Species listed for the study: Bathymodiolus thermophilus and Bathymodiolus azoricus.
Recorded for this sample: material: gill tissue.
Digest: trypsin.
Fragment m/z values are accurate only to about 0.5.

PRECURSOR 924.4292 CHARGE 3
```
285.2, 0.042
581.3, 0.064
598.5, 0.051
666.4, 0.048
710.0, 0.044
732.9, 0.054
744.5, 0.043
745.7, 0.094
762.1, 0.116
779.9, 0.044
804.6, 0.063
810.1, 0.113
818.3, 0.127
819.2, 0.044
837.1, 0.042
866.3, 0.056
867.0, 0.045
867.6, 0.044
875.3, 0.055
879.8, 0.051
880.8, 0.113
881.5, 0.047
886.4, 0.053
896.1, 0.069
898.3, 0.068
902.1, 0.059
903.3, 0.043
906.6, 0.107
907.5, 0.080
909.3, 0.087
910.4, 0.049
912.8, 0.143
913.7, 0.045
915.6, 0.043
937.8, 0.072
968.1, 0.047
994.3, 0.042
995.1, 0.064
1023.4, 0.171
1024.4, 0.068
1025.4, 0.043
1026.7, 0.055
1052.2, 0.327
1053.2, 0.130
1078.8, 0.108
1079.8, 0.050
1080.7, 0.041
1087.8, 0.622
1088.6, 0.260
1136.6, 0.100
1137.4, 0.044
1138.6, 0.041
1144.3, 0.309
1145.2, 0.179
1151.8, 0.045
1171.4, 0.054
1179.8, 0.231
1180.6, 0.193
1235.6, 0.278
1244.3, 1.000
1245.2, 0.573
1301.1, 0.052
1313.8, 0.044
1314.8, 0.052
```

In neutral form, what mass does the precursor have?
The calculation (m/z − 1.00728) × 3 returns 2770.266 Da.

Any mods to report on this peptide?
No modification to report.

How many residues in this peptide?
The peptide has 25 residues.

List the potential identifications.
NGIEALADLDSNHDGIINNEDEQFK
Probability: 99%
Next best: nothing close

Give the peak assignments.
285.2 [b3] | 666.4 [y5] | 762.1 [b15²⁺] | 779.9 [y13²⁺] | 818.3 [b16²⁺] | 837.1 [y14²⁺] | 880.8 [y15²⁺ or y24-H2O³⁺] | 909.3 [y7] | 910.4 [y7+i] | 937.8 [y16²⁺] | 1023.4 [y8] | 1024.4 [y8+i] | 1052.2 [y18²⁺] | 1078.8 [y19-H2O²⁺ or y19-NH3²⁺] | 1087.8 [y19²⁺] | 1136.6 [y9] | 1137.4 [y9+i] | 1144.3 [y20²⁺] | 1179.8 [y21²⁺] | 1244.3 [y22²⁺]